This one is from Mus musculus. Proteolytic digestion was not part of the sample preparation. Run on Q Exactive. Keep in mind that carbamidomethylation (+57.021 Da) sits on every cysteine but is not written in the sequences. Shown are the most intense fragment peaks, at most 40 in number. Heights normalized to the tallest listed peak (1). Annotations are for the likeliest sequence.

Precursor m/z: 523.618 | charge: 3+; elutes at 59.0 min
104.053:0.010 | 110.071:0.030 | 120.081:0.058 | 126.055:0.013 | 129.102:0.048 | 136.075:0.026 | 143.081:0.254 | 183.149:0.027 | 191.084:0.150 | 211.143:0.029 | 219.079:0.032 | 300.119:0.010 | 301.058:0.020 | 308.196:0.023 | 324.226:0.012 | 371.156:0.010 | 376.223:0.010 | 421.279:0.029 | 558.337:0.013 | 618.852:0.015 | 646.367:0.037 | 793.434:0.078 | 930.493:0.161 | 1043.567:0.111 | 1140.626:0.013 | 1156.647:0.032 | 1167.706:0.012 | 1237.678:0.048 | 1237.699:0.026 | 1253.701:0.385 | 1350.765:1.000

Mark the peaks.
376.223 y(3) +PFL | 646.367 y(5) +NR | 793.434 y(6) +F | 930.493 y(7) +H | 1043.567 y(8) +L | 1350.765 y(11) +PPI | 219.079 b(2) +SM | 618.852 y(10)-NH3++ | 191.084 a(2) | 183.149 int. PI-CO | 211.143 int. PI | 308.196 int. PPI | 324.226 int. PIL | 421.279 int. PPIL | 558.337 int. PPILH | 104.053 M immonium | 110.071 H immonium | 120.081 F immonium

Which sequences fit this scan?
SMPPILHFNRPFL
Chance of being right: 99%

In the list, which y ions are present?
y3, y5, y6, y7, y8 and y11.

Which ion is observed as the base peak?
You are looking at y(11) at m/z 1350.765, which corresponds to the last 11 residues (PPILHFNRPFL), charge 1+.